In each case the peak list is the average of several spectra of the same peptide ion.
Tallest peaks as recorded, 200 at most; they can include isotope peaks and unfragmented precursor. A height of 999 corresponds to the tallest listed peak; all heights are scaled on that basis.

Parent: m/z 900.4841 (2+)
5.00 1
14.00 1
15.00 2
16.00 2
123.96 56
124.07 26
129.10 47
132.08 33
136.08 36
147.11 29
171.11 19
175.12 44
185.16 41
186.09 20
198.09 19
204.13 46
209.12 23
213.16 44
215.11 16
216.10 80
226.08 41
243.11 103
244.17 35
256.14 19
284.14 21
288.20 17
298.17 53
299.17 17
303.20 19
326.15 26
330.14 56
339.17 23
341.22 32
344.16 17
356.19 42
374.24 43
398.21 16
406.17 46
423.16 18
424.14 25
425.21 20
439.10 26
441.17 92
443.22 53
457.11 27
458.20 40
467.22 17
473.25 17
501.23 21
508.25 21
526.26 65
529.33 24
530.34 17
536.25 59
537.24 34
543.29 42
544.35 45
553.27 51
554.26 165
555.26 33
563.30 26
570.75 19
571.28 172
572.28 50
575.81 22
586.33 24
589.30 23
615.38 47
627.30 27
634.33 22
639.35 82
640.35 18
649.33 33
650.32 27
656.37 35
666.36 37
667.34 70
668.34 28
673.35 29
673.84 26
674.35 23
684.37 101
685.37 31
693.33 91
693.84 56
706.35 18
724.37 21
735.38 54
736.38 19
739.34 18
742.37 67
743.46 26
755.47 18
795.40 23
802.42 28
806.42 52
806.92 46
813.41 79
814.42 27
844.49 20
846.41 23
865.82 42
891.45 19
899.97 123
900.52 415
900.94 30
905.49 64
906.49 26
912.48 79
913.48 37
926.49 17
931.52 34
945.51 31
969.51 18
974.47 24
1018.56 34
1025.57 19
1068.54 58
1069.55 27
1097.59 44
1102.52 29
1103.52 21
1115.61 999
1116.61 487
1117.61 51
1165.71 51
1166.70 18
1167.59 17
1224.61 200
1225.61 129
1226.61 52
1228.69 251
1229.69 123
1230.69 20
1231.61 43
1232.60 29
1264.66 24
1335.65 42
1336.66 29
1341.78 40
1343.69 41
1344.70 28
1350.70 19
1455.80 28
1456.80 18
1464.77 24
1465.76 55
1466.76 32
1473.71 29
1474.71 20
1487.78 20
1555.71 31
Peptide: GASQNIIPSST(+43.01)GAAKAVGK, good
Modifications: carbamylation on T11
Theoretical neutral mass: 1798.9537 Da
Intensity explained: 16%
Cleavages seen: 9 of 18
From protein: Glyceraldehyde-3-phosphate dehydrogenase A (gapA, P0A9B2)
Species: Escherichia coli
Residues the ladder does not order: G1-S3, P8-K15
Identified fragments:
  129.10 y1-H2O
  147.11 y1
  198.09 b3-H2O
  204.13 y2
  216.10 b3
  303.20 y3
  326.15 b4-H2O
  344.16 b4
  374.24 y4
  441.17 b5-NH3
  458.20 b5
  543.29 a6
  553.27 b6-H2O
  554.26 b6-NH3
  555.26 b6-NH3 iso1
  571.28 b6
  572.28 b6 iso1
  656.37 a7
  666.36 b7-H2O
  667.34 b7-NH3
  668.34 b7-NH3 iso1
  684.37 b7
  685.37 b7 iso1

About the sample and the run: Sample organism: Escherichia coli. The fragments were produced by HCD.